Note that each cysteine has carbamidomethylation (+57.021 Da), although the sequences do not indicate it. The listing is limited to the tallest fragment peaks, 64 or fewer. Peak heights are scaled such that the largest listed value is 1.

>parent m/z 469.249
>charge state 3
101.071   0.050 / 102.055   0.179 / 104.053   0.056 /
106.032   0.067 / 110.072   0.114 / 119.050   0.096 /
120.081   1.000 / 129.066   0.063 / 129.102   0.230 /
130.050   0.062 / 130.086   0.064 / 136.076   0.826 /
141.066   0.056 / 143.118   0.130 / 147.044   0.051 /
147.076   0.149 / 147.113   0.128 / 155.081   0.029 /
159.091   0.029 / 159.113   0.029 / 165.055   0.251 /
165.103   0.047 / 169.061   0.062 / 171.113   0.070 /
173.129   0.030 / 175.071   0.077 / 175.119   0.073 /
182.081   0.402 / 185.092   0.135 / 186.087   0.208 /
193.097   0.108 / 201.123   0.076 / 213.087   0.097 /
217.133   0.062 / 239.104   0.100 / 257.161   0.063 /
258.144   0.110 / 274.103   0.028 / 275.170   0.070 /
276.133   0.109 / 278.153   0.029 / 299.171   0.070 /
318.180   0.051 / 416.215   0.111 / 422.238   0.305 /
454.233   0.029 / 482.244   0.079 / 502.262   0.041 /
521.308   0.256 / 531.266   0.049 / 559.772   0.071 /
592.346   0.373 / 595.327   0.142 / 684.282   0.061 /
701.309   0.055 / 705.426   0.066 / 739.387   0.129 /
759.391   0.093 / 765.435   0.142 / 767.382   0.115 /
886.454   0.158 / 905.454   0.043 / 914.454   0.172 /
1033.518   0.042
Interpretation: ANLSDAEIAVFQK, probability 99%
PTMs: none
Elemental formula: C62H100N16O21
Calculated monoisotopic mass: 1404.7249 Da
Intensity explained: 42%
Backbone bonds with an ion: 8 of 12
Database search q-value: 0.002
Protein match: isocitrate lyase (NEMVEDRAFT_v1g179675, A7RM89)
Position in protein: 311-323
Protein's organism: Nematostella vectensis
Observed mass: 1404.725 Da
Residues the ladder does not order: A1-N2, S4-E7
Interpreted peaks: 147.113 is y1+, 275.170 is y2+, 422.238 is y3+, 521.308 is y4+, 592.346 is y5+, 705.426 is y6+, 186.087 is b2+, 299.171 is b3+, 701.309 is b7+, 129.102 is y1-H2O+, 130.086 is y1-NH3+, 257.161 is y2-H2O+, 258.144 is y2-NH3+, 502.262 is y9-NH3++, 169.061 is b2-NH3+, 684.282 is b7-NH3+, 274.103 is internal SDA, 318.180 is internal AVF, 101.071 is imm Q, 102.055 is imm E, 120.081 is imm F

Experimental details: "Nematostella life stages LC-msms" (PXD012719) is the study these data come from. Taxon: Nematostella vectensis. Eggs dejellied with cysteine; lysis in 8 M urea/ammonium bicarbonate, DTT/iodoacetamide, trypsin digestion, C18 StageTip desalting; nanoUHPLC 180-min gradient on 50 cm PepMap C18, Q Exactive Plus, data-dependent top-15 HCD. Peptides were generated by digestion with trypsin. Note that fragments of known charge are reported as if singly charged.